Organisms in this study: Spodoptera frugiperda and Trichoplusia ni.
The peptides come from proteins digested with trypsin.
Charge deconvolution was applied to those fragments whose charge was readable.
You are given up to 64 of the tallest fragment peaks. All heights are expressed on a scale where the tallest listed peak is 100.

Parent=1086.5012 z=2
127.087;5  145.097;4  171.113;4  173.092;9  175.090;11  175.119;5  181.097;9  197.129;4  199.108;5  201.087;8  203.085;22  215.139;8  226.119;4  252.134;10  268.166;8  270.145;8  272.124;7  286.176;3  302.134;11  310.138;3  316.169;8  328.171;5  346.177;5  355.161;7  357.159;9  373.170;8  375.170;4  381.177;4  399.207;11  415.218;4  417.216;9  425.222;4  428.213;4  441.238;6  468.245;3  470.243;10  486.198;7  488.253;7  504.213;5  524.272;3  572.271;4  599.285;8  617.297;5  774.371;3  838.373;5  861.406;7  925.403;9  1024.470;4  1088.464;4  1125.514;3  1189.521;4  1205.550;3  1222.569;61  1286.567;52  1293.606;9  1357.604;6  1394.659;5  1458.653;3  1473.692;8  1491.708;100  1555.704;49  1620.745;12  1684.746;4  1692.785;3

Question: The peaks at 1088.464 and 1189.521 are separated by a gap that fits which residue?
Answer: It works out to 101.057, which fits threonine (T) (residue mass 101.048).

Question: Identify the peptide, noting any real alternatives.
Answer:
1. AMLTAEPTAPTYSSATQM(+15.99)ER 0.99

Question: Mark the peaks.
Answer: 1491.708 -> y14-CH4SO, 1222.569 -> y11-CH4SO, 1286.567 -> y11, 1555.704 -> y14, 203.085 -> b2, 1620.745 -> y15-CH4SO, 302.134 -> internal TAE, 175.090 -> a2, 399.207 -> b4-H2O, 470.243 -> b5-H2O, 252.134 -> internal PTA-H2O, 925.403 -> y8, 417.216 -> b4, 1293.606 -> y12-CH4SO, 599.285 -> b6-H2O, 316.169 -> b3, 270.145 -> internal PTA, 268.166 -> internal LTA-H2O, 861.406 -> y8-CH4SO, 488.253 -> b5, 1357.604 -> y12, 617.297 -> b6, 328.171 -> internal MLT-H2O, 1394.659 -> y13-CH4SO, 175.119 -> y1, 838.373 -> y7, 346.177 -> internal MLT, 1088.464 -> y9, 1684.746 -> y15, 1189.521 -> y10, 1024.470 -> y9-CH4SO, 415.218 -> internal LTAE, 286.176 -> internal LTA, 468.245 -> internal PTAPT, 774.371 -> y7-CH4SO, 1458.653 -> y13, 1125.514 -> y10-CH4SO

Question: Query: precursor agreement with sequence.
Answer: Against the calculated m/z of 1086.5010, the error is +0.2 ppm.